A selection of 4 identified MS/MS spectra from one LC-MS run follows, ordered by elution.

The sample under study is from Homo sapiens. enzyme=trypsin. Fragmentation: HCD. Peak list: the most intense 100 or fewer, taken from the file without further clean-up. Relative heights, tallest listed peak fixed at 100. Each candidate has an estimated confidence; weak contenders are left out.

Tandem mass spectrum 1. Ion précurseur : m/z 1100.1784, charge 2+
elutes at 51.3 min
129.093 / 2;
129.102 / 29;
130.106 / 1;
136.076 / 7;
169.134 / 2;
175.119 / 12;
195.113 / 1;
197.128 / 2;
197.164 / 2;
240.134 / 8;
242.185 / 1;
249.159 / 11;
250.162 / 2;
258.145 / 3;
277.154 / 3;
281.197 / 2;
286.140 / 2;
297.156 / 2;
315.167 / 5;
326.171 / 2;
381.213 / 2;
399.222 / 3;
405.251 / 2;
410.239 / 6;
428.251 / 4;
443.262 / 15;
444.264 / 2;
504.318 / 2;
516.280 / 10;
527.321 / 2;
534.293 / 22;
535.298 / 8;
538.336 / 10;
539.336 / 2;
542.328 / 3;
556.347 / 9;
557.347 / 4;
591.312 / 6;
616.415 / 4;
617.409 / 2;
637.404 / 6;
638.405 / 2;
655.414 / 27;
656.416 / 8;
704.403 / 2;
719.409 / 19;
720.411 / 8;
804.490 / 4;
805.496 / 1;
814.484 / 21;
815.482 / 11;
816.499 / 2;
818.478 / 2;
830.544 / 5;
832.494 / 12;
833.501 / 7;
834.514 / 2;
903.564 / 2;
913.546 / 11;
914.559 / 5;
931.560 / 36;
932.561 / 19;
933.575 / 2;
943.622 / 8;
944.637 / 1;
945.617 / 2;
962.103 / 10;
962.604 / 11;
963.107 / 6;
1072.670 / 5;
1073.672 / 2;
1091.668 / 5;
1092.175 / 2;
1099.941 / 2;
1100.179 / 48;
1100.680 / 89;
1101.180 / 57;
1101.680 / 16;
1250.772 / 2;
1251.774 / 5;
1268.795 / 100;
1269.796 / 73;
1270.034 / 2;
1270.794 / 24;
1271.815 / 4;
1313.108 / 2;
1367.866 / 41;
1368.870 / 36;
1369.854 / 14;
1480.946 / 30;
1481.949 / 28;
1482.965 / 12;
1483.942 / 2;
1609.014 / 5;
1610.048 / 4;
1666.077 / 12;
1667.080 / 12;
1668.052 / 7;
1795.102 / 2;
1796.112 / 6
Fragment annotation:
- 175.12: y1
- 616.42: y5
- 830.54: y7
- 943.62: y8
- 1072.67: y9
- 1268.80: y11
- 1367.87: y12
- 1480.95: y13
- 1666.08: y15
- 1795.10: y16
- 962.10: y17(2+)
- 277.15: b2
- 405.25: b3
- 534.29: b4
- 591.31: b5
- 719.41: b6
- 832.49: b7
- 931.56: b8
- 1250.77: y11-H2O
- 1251.77: y11-NH3
- 516.28: b4-H2O
- 814.48: b7-H2O
- 913.55: b8-H2O
- 249.16: a2
- 903.56: a8
- 1091.67: p-NH3(2+)
- 1100.18: p(2+)
- 169.13: int. VP-CO
- 197.13: int. VP
- 240.13: int. KE-H2O
- 242.19: int. IK
- 258.15: int. KE
- 297.16: int. KEG-H2O
- 315.17: int. KEG
- 326.17: int. PVE
- 428.25: int. IKEG
- 443.26: int. KEGK
- 136.08: imm. Y
- 250.16: a2 iso1
- 444.26: int. KEGK iso1
- 535.30: b4 iso1
- 720.41: b6 iso1
- 815.48: b7-H2O iso1
- 833.50: b7 iso1
- 932.56: b8 iso1
- 962.60: y17(2+) iso1
- 963.11: y17(2+) iso2
- 1073.67: y9 iso1
- 1092.18: p-NH3(2+) iso1
- 1100.68: p(2+) iso1
- 1101.18: p(2+) iso2
- 1101.68: p(2+) iso3
- 1269.80: y11 iso1
- 1270.79: y11 iso2
- 1368.87: y12 iso1
- 1481.95: y13 iso1
- 1482.97: y13 iso2
- 1667.08: y15 iso1
Match: YIKEGKIVPVEITISLLKR [very strong]
Monoisotopic mass: 2198.3402 Da
Protein's organism: Homo sapiens

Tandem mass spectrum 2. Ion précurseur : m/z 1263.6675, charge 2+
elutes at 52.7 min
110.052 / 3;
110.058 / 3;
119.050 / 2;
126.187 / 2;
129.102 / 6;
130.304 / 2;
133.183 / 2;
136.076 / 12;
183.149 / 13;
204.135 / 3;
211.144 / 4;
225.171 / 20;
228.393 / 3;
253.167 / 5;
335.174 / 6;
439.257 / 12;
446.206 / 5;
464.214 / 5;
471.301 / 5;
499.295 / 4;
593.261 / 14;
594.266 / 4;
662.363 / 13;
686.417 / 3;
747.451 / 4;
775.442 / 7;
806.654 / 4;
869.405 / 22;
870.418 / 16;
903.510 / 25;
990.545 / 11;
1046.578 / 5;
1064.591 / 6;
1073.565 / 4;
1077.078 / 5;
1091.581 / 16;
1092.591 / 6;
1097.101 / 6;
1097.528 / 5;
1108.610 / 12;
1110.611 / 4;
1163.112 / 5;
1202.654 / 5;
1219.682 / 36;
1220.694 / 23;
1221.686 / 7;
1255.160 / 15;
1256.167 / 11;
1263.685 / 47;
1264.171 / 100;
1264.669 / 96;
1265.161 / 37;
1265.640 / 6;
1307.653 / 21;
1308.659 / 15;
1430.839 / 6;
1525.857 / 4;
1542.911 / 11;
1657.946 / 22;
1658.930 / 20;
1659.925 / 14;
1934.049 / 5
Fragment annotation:
- 204.14: y2
- 335.17: y3
- 464.21: y4
- 593.26: y5
- 869.41: y7
- 1097.53: y9
- 1307.65: y11
- 499.30: b4
- 662.36: b5
- 775.44: b6
- 903.51: b7
- 990.55: b8
- 1091.58: b9
- 1219.68: b10
- 1542.91: b13
- 1657.95: b14
- 1934.05: b16
- 129.10: y1-H2O
- 446.21: y4-H2O
- 253.17: b2-NH3
- 1073.57: b9-H2O
- 1202.65: b10-NH3
- 1525.86: b13-NH3
- 471.30: a4
- 747.45: a6
- 1255.16: p-NH3(2+)
- 183.15: int. PI-CO
- 211.14: int. PI
- 439.26: int. PIID
- 136.08: imm. Y
- 594.27: y5 iso1
- 1092.59: b9 iso1
- 1220.69: b10 iso1
- 1308.66: y11 iso1
Match: RIQTYLQSTKPIIDLYEEMGK [very strong]
Monoisotopic mass: 2525.3200 Da
Protein's organism: Homo sapiens

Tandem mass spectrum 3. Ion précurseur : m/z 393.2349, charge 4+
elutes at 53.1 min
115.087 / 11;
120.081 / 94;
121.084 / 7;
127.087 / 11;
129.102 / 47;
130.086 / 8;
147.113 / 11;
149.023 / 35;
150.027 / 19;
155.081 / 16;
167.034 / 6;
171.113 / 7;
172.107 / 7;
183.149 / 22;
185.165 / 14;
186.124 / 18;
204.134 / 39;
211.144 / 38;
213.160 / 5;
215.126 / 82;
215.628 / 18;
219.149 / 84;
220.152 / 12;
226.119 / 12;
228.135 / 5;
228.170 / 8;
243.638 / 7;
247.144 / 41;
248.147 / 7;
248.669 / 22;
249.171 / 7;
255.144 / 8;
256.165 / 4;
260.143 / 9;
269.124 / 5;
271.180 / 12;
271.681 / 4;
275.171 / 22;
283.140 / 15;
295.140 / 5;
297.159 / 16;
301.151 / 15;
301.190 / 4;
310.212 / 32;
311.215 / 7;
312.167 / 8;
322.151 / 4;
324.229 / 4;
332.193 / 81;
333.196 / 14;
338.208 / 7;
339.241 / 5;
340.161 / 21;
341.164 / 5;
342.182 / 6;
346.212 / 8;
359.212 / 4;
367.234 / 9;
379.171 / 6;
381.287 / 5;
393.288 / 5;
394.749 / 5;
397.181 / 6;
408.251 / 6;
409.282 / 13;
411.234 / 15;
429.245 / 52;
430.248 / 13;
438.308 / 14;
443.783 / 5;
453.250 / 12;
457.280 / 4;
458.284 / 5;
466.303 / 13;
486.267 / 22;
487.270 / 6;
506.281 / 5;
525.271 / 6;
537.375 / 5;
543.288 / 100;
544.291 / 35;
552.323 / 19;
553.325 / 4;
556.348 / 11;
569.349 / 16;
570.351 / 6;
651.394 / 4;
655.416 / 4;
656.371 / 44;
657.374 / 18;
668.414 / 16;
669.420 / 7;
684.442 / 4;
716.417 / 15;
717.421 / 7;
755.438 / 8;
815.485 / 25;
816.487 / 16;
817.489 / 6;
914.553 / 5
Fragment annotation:
- 147.11: y1
- 204.13: y2
- 275.17: y3
- 332.19: y4
- 429.25: y5
- 215.13: y5(2+)
- 486.27: y6
- 243.64: y6(2+)
- 543.29: y7
- 656.37: y8
- 755.44: y9
- 260.14: b2
- 569.35: b5
- 668.41: b6
- 815.49: b7
- 408.25: b7(2+)
- 914.55: b8
- 129.10: y1-H2O
- 130.09: y1-NH3
- 186.12: y2-H2O
- 453.25: b4-NH3
- 552.32: b5-NH3
- 651.39: b6-NH3
- 127.09: int. GP-CO
- 155.08: int. GP
- 171.11: int. LG
- 183.15: int. PL-CO
- 185.17: int. LV-CO
- 211.14: int. PL
- 213.16: int. LV
- 219.15: int. VF-CO
- 226.12: int. PGA
- 228.14: int. LGG
- 247.14: int. VF
- 269.12: int. GGPG
- 283.14: int. GPGA
- 310.21: int. PLV
- 339.24: int. KPL
- 346.21: int. VVF
- 409.28: int. PLVV
- 438.31: int. KPLV
- 556.35: int. PLVVF
- 655.42: int. PLVVFV
- 120.08: imm. F
- 121.08: imm. F iso1
- 215.63: y5(2+) iso1
- 220.15: int. VF-CO iso1
- 248.15: int. VF iso1
- 311.22: int. PLV iso1
- 333.20: y4 iso1
- 430.25: y5 iso1
- 487.27: y6 iso1
- 544.29: y7 iso1
- 553.33: b5-NH3 iso1
- 570.35: b5 iso1
- 657.37: y8 iso1
- 669.42: b6 iso1
- 816.49: b7 iso1
- 817.49: b7 iso2
Match: MKPLVVFVLGGPGAGK [very strong]
Monoisotopic mass: 1568.9113 Da
Protein's organism: Homo sapiens

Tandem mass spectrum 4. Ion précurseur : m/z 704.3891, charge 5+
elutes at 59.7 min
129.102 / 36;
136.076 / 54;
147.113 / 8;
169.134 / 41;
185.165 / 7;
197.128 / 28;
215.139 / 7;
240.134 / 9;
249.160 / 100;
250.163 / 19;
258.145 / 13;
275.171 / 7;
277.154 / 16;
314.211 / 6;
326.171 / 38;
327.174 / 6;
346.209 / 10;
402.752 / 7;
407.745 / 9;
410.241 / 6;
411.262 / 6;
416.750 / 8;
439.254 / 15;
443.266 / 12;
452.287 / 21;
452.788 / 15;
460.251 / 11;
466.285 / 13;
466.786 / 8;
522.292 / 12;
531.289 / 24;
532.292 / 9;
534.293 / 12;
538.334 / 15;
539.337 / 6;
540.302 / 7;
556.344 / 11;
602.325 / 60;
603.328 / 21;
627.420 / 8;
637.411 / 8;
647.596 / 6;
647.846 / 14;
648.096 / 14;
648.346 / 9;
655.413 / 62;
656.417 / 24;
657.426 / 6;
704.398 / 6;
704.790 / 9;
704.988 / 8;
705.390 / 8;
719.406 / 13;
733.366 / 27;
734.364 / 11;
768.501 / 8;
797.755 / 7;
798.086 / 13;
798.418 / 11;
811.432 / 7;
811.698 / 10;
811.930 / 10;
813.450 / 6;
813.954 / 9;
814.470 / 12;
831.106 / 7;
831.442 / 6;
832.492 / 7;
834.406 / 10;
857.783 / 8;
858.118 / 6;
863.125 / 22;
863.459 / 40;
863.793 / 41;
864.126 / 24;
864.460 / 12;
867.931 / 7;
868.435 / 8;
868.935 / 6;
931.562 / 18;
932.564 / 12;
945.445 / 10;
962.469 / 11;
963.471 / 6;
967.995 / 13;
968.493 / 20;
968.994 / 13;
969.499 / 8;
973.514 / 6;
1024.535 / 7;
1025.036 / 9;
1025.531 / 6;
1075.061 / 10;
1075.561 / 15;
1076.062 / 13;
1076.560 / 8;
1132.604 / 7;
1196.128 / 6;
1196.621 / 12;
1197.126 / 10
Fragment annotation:
- 147.11: y1
- 275.17: y2
- 346.21: y3
- 460.25: y4
- 531.29: y5
- 602.33: y6
- 733.37: y7
- 834.41: y8
- 962.47: y9
- 867.93: y15(2+)
- 968.00: y17(2+)
- 1024.54: y18(2+)
- 1075.06: y19(2+)
- 1196.13: y21(2+)
- 797.76: y21(3+)
- 863.13: y23(3+)
- 277.15: b2
- 534.29: b4
- 719.41: b6
- 832.49: b7
- 416.75: b7(2+)
- 931.56: b8
- 466.29: b8(2+)
- 129.10: y1-H2O
- 258.15: y2-NH3
- 945.45: y9-NH3
- 407.75: b7-H2O(2+)
- 249.16: a2
- 169.13: int. VP-CO
- 197.13: int. VP
- 215.14: int. IT
- 326.17: int. PVE
- 439.25: int. PVEI
- 540.30: int. PVEIT
- 136.08: imm. Y
- 250.16: a2 iso1
- 327.17: int. PVE iso1
- 466.79: b8(2+) iso1
- 532.29: y5 iso1
- 603.33: y6 iso1
- 734.36: y7 iso1
- 798.09: y21(3+) iso1
- 798.42: y21(3+) iso2
- 863.46: y23(3+) iso1
- 863.79: y23(3+) iso2
- 864.13: y23(3+) iso3
- 868.44: y15(2+) iso1
- 868.94: y15(2+) iso2
- 932.56: b8 iso1
- 963.47: y9 iso1
- 968.49: y17(2+) iso1
- 968.99: y17(2+) iso2
- 969.50: y17(2+) iso3
- 1025.04: y18(2+) iso1
- 1025.53: y18(2+) iso2
- 1075.56: y19(2+) iso1
- 1076.06: y19(2+) iso2
- 1076.56: y19(2+) iso3
- 1196.62: y21(2+) iso1
- 1197.13: y21(2+) iso2
Match: YIKEGKIVPVEITISLLKREMDQTMAANAQK [very strong]
Monoisotopic mass: 3516.9048 Da
Protein's organism: Homo sapiens